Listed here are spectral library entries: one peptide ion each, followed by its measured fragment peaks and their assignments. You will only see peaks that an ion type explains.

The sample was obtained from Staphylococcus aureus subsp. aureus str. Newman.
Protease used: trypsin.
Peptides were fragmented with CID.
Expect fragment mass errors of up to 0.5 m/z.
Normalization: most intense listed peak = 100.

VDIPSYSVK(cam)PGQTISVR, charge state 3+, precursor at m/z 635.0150
328.3 (3) "b3"; 429.4 (3) "y8^2"; 521.8 (3) "y9^2"; 526.1 (43) "y14^3"; 571.4 (3) "y10^2"; 696.5 (3) "y12^2"
739.9 (4) "y13^2"; 788.6 (100) "y14^2"; 844.9 (10) "y15^2"
Chance of being right: 0.90